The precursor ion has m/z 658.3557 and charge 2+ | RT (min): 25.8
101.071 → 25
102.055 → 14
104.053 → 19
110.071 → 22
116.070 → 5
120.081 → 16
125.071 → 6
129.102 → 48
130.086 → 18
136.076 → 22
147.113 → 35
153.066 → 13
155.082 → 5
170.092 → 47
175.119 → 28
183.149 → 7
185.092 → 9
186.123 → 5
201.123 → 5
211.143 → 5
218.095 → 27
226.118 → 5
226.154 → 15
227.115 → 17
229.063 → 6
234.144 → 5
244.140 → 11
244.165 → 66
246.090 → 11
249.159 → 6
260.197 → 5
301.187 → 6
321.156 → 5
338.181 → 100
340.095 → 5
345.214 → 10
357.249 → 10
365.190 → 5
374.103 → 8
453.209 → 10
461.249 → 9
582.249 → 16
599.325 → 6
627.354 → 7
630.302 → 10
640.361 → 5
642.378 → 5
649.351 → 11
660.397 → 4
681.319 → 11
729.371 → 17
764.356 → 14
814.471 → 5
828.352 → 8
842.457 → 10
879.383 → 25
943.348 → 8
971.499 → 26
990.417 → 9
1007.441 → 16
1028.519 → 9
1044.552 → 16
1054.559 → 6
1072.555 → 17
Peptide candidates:
* SRPASMVIETPK, 99%
PTMs: none; Monoisotopic mass: 1314.6966 Da; Precursor error: +0.2 ppm; Share of listed intensity explained: 39%; Bond coverage: 7 of 11; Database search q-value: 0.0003; Precursor neutral mass: 1314.697 Da
Peak annotations:
147.113: y(1)+
244.165: y(2)+
345.214: y(3)+
244.140: b(2)+
630.302: b(6)+
729.371: b(7)+
365.190: b(7)++
842.457: b(8)+
971.499: b(9)+
1072.555: b(10)+
129.102: y(1)-H2O+
130.086: y(1)-NH3+
226.154: y(2)-H2O+
1054.559: y(10)-H2O+
227.115: b(2)-NH3+
1044.552: a(10)+
649.351: precursor-H2O++
599.325: internal PASMVI
102.055: imm(E)
104.053: imm(M)

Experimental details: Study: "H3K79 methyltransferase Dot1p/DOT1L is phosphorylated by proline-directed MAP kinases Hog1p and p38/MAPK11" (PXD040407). The sample was obtained from Saccharomyces cerevisiae. Recorded for this sample: material: purified Dot1p protein (gel band). Digestion was done with trypsin. Acquisition was done on Q Exactive HF.